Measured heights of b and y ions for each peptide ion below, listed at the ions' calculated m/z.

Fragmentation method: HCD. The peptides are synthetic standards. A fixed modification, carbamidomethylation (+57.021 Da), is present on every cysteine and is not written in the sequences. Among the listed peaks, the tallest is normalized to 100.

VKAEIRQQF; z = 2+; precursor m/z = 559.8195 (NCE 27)
166.086 (1) (y1), 228.171 (19) (b2), 299.208 (4) (b3), 428.250 (3) (b4), 477.280 (8) (b8²⁺),
510.285 (38) (y8²⁺), 541.334 (2) (b5), 578.305 (7) (y4), 691.389 (11) (y5), 697.436 (2) (b6),
820.431 (18) (y6), 825.494 (2) (b7), 891.468 (100) (y7), 1019.563 (2) (y8)

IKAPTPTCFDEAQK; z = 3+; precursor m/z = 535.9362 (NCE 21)
147.113 (14) (y1), 242.186 (34) (b2), 304.692 (21) (b6²⁺), 313.223 (3) (b3), 346.208 (24) (y3),
355.216 (41) (b7²⁺), 369.177 (17) (y6²⁺), 435.231 (38) (b8²⁺), 449.192 (45) (y7²⁺), 475.251 (10) (y4),
508.765 (14) (b9²⁺), 511.324 (24) (b5), 548.242 (100) (y9²⁺), 566.279 (3) (b10²⁺), 590.278 (52) (y5),
598.766 (10) (y10²⁺), 647.293 (14) (y11²⁺), 666.319 (3) (b12²⁺), 682.811 (79) (y12²⁺), 709.424 (14) (b7),
737.346 (83) (y6), 746.859 (38) (y13²⁺), 869.455 (10) (b8), 897.377 (76) (y7), 998.425 (14) (y8),
1095.478 (10) (y9)

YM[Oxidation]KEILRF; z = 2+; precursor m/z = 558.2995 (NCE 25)
166.086 (6) (y1), 311.106 (70) (b2), 322.187 (12) (y2), 403.250 (17) (y6²⁺), 435.271 (18) (y3),
439.201 (9) (b3), 475.760 (12) (b7²⁺), 476.768 (48) (y7²⁺), 548.355 (33) (y4), 568.244 (8) (b4),
677.398 (62) (y5), 681.328 (3) (b5), 805.493 (100) (y6)

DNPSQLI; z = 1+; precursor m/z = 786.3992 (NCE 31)
132.102 (28) (y1), 230.077 (100) (b2), 327.130 (26) (b3), 414.162 (21) (b4), 542.221 (23) (b5),
557.329 (81) (y5), 655.305 (64) (b6)

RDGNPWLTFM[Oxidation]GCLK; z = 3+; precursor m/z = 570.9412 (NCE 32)
147.113 (5) (y1), 260.197 (3) (y2), 270.630 (7) (b5²⁺), 329.157 (1) (b3), 363.670 (10) (b6²⁺),
386.180 (4) (y6²⁺), 420.228 (4) (y3), 436.704 (2) (y7²⁺), 443.200 (100) (b4), 470.735 (2) (b8²⁺),
477.249 (14) (y4), 540.253 (10) (b5), 544.270 (1) (b9²⁺), 624.284 (13) (y5), 726.332 (29) (b6),
771.353 (12) (y6), 839.416 (8) (b7), 872.400 (29) (y7), 940.464 (2) (b8), 985.485 (13) (y8)

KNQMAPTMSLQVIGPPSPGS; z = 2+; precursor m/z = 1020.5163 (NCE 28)
260.124 (42) (y3), 371.204 (3) (b3), 444.209 (10) (y5), 502.244 (3) (b4), 541.262 (100) (y6),
573.281 (21) (b5), 598.283 (68) (y7), 615.802 (3) (b11²⁺), 665.336 (5) (b12²⁺), 711.367 (18) (y8),
771.382 (4) (b7), 810.436 (5) (y9), 938.494 (4) (y10), 967.995 (8) (b19²⁺), 989.454 (5) (b9),
1102.538 (6) (b10), 1230.597 (8) (b11), 1329.665 (13) (b12), 1442.749 (23) (b13), 1499.771 (9) (b14)

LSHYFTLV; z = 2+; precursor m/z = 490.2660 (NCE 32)
118.086 (100) (y1), 201.123 (20) (b2), 231.170 (31) (y2), 338.182 (53) (b3), 375.184 (5) (b6²⁺),
501.246 (36) (b4), 648.314 (28) (b5), 749.362 (60) (b6)

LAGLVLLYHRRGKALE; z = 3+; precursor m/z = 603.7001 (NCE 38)
148.060 (15) (y1), 185.128 (19) (b2), 242.150 (22) (b3), 454.302 (2) (b5), 517.298 (2) (y5),
565.315 (4) (y9²⁺), 621.857 (5) (y10²⁺), 673.399 (2) (y6), 678.399 (20) (y11²⁺), 727.933 (30) (y12²⁺),
739.459 (3) (b13²⁺), 774.978 (1) (b14²⁺), 784.475 (13) (y13²⁺), 812.986 (100) (y14²⁺), 848.504 (79) (y15²⁺)

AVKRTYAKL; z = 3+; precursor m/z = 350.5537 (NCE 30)
132.102 (36) (y1), 171.113 (23) (b2), 260.197 (23) (y2), 278.682 (2) (b5²⁺), 331.234 (7) (y3),
360.214 (7) (b6²⁺), 376.227 (10) (y6²⁺), 395.732 (3) (b7²⁺), 440.274 (100) (y7²⁺), 459.780 (13) (b8²⁺),
489.808 (33) (y8²⁺), 494.297 (3) (y4), 556.357 (3) (b5), 595.345 (4) (y5), 719.420 (45) (b6),
751.446 (6) (y6), 790.457 (20) (b7), 879.541 (2) (y7)

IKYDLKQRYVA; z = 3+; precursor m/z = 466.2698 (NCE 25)
242.186 (15) (b2), 382.724 (7) (y6²⁺), 439.266 (83) (y7²⁺), 496.780 (7) (y8²⁺), 508.288 (4) (y4),
520.277 (28) (b4), 578.311 (100) (y9²⁺), 633.361 (4) (b5), 636.346 (20) (y5), 642.359 (72) (y10²⁺),
654.377 (2) (b10²⁺), 764.441 (2) (y6)